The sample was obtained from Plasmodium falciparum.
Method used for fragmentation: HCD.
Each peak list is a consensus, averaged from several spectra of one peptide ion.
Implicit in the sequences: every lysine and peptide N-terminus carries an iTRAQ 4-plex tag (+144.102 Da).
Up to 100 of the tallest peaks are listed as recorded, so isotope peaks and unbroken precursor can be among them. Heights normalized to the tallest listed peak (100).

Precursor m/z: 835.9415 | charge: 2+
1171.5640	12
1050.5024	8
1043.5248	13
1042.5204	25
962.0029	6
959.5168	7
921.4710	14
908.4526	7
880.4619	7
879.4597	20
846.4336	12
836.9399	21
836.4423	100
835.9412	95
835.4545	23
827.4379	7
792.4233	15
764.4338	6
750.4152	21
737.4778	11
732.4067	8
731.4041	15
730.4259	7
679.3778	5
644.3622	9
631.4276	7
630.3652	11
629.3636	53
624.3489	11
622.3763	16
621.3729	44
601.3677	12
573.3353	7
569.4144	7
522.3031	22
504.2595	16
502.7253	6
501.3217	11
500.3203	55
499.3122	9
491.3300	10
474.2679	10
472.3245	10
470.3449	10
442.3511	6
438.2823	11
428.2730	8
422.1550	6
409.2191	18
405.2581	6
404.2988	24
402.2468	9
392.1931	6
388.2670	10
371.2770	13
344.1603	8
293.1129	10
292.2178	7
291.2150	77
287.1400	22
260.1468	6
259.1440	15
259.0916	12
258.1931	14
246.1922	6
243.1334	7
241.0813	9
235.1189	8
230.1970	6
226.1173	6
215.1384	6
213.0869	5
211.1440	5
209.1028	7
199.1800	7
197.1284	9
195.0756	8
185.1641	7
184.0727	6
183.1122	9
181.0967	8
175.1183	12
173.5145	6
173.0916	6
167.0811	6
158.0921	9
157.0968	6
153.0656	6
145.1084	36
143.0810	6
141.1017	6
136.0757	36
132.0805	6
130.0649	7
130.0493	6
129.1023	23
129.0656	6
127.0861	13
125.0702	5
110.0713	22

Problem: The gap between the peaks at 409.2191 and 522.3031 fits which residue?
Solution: A difference of 113.0840 is observed; it matches leucine or isoleucine (L/I), residue mass 113.0841.

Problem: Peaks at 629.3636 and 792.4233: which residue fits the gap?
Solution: The step is 163.0597; tyrosine (Y) has residue mass 163.0633 and matches it.

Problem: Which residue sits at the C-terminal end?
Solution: Arginine (R).

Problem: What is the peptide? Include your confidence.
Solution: LIEEYEEVLFSR, probability 99%

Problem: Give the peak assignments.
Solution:
136.0757,immonium Y
145.1084,intact tag
158.0921,y1-NH3
175.1183,y1
230.1970,a1
258.1931,b1
371.2770,b2
392.1931,y3-NH3
409.2191,y3
422.1550,internal-EEY
472.3245,a3
500.3203,b3
501.3217,b3 isotope
522.3031,y4
601.3677,a4
621.3729,y5
622.3763,y5 isotope
629.3636,b4
630.3652,b4 isotope
750.4152,y6
764.4338,a5
792.4233,b5
835.9412,precursor++
836.4423,precursor++ isotope
836.9399,precursor++ 2nd isotope
879.4597,y7
880.4619,y7 isotope
921.4710,b6
1042.5204,y8
1043.5248,y8 isotope
1050.5024,b7
1171.5640,y9

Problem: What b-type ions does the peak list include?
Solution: b1, b2, b3, b4, b5, b6 and b7.